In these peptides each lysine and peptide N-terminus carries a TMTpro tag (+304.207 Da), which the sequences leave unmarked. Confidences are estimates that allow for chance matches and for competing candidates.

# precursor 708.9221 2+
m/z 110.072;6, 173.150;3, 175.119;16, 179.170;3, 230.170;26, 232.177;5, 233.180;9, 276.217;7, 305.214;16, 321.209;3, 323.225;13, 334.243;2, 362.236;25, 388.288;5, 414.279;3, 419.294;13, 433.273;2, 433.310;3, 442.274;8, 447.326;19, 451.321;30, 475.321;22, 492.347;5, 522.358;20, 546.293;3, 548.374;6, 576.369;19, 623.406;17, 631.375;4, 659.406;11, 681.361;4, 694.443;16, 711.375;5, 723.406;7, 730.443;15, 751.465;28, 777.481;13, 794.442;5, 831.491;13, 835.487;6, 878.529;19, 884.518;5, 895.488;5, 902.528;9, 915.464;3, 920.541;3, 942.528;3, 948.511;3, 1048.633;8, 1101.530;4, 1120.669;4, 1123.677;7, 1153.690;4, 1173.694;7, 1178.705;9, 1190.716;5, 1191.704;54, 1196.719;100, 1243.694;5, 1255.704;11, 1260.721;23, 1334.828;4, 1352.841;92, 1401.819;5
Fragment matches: y1 +K at 451.321; y2 +A at 522.358; y3 +T at 623.406; y4 +A at 694.443; y6 +TM(ox) at 942.528; b1 +G at 362.236; b2 +I at 475.321; b3 +T at 576.369; b4 +M(ox) at 723.406; b5 +A at 794.442; b6 +T at 895.488; y1-H2O at 433.310; y5-CH4SO at 777.481; y6-CH4SO at 878.529; b4-CH4SO at 659.406; b5-CH4SO at 730.443; b6-CH4SO at 831.491; b7-CH4SO at 902.528; b7-H2O at 948.511; a1 at 334.243; a2 at 447.326; a3 at 548.374; intact tag at 305.214
Candidates:
- GITM(ox)ATAK (prob. 0.99)
PTMs: oxidation on M4
Explained intensity: 36%
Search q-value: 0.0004
Precursor neutral mass: 1415.830 Da
Residues the ladder does not order: none

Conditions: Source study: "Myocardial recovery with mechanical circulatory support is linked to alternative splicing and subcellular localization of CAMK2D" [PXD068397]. Species sampled: Homo sapiens. The digest was prepared with trypsin. Instrument for these spectra: Q Exactive HF-X. Fragment m/z values are singly charged equivalents where a charge could be assigned, and as recorded otherwise.